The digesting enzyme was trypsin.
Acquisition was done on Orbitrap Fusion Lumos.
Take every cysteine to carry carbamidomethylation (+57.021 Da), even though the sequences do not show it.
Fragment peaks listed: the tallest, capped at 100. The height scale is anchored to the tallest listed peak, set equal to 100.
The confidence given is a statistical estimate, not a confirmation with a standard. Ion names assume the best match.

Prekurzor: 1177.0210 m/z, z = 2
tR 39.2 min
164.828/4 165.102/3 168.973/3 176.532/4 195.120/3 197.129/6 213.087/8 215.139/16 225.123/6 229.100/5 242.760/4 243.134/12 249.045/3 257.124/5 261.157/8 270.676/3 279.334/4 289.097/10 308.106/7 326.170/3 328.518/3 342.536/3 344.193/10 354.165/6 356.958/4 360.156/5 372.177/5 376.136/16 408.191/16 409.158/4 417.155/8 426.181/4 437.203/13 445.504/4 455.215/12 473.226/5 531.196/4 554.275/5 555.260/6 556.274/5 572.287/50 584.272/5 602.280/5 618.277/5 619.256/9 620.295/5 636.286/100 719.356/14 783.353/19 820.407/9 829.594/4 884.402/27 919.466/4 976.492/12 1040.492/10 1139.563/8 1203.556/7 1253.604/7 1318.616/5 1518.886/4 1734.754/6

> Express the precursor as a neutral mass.
That works out to 2352.027 Da: (m/z − 1.00728) × 2.

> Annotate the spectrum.
261.157 y2+
408.191 y3+
636.286 y5+
783.353 y6+
884.402 y7+
1040.492 y9+
1203.556 y10+
602.280 y10++
243.134 b2+
372.177 b3+
473.226 b4+
620.295 b5+
344.193 y3-CH4SO+
572.287 y5-CH4SO+
619.256 y5-NH3+
719.356 y6-CH4SO+
820.407 y7-CH4SO+
976.492 y9-CH4SO+
1139.563 y10-CH4SO+
1253.604 y11-CH4SO+
225.123 b2-H2O+
354.165 b3-H2O+
455.215 b4-H2O+
215.139 a2+
229.100 internal PM
257.124 internal QQ
289.097 internal CQ
308.106 internal FC
376.136 internal PMM[Oxidation]
409.158 internal TFC
417.155 internal CQQ
531.196 internal CQQN

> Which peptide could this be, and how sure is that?
#1 EIETFCQQNYGVTFPMM[Oxidation]NK, probability 95%

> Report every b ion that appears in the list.
b2, b3, b4 and b5.

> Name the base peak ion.
mz=636.286; ion=y5+; description=the last 5 residues (PMMNK), charge 1+

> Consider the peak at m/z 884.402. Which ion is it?
m/z 884.402 is assigned as y7+, that is, the last 7 residues (TFPMMNK), charge 1+.